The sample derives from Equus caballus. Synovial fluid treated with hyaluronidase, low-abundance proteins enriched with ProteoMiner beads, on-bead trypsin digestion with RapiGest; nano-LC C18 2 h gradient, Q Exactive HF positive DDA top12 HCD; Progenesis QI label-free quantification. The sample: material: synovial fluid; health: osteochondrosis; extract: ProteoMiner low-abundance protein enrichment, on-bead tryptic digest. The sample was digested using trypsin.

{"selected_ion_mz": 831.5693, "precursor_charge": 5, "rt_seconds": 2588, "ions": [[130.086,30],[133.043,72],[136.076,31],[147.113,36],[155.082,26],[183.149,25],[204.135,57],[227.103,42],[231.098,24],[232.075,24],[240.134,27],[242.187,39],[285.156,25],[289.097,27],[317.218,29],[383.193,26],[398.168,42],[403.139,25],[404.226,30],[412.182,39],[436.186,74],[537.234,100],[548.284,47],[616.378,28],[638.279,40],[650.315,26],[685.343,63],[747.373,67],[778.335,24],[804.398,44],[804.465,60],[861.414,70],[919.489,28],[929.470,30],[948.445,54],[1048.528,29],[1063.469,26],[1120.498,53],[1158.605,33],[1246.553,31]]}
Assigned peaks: {"130.09": "y1-17", "133.04": "imm. C(cam)", "136.08": "imm. Y", "147.11": "y1", "155.08": "int. PG", "232.08": "int. C(+57.02)A", "285.16": "int. GNL", "289.10": "int. C(+57.02)Q", "398.17": "int. PGQD", "403.14": "int. C(+57.02)AGN", "436.19": "y3", "537.23": "y4", "548.28": "b4", "650.32": "y5", "685.34": "b5", "747.37": "y6", "804.40": "y7", "861.41": "y8", "929.47": "b7", "948.45": "y9", "1063.47": "y10", "1120.50": "y11", "1246.55": "b10"}
Proposed sequence: RLYDHMIDDSMIC(+57.02)AGNLQKPGQDSC(+57.02)QGDSGGPLTC(+57.02)EK (0.90)
Molecular formula: C168H269N51O62S5
Calculated monoisotopic mass: 4152.8068 Da
Precursor error: +0.8 ppm
Share of listed intensity explained: 64%
Backbone bonds with an ion: 14 of 36
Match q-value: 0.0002
Protein match: Factor VII-activating protease (HABP2, A0A5F5PJC3)
Protein positions: 440-476
Taxon: Equus caballus
Observed mass: 4152.810 Da
Residues whose order the peaks leave open: R1-D4, M6-I7, D8-S10, M11-Q26, C35-E36